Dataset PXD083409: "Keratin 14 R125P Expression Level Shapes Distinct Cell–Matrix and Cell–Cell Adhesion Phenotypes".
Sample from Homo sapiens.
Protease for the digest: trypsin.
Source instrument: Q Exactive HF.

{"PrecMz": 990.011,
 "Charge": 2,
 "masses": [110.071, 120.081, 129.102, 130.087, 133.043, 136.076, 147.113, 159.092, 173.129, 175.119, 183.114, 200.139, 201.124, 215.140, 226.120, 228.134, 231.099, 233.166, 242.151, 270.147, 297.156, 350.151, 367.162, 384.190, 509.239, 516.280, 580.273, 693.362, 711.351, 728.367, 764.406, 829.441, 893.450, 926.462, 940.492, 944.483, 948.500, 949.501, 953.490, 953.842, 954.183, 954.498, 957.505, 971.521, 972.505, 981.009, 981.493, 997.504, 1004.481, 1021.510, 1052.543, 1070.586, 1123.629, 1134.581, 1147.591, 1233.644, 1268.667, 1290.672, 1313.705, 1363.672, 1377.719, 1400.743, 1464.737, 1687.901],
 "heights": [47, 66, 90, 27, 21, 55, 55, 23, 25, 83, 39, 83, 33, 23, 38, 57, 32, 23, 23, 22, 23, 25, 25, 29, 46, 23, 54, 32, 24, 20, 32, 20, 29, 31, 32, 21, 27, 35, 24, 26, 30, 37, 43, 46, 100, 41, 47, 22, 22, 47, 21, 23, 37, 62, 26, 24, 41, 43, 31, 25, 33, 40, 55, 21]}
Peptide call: QVSSLSSGVIQEALATNM[+15.9949]K
How sure: 0.98
Calculated monoisotopic mass: 1978.0041 Da
Share of listed intensity explained: 48%
Protein match: Microtubule-actin cross-linking factor 1, isoforms 1/2/3/4/5 (MACF1, Q9UPN3)
Organism: Homo sapiens
Precursor neutral mass: 1978.007 Da
Residues the ladder does not order: Q1-V2, S3-L5, T16-M18
Peak assignments:
y1-H2O	129.10
y1-NH3	130.09
y1	147.11
a2	200.14
b2	228.13
b3-H2O	297.16
b4-H2O	384.19
y4	509.24
y5-CH4SO	516.28
y5	580.27
y6	693.36
b8-H2O	728.37
y7	764.41
y8-CH4SO	829.44
y8	893.45
y9-CH4SO	957.51
parent-H2O 2+	981.01
parent-NH3 2+	981.49
y9-NH3	1004.48
y9	1021.51
y10-CH4SO	1070.59
y10	1134.58
y11	1233.64
y12	1290.67
y13-CH4SO	1313.71
y13	1377.72
y14-CH4SO	1400.74
y14	1464.74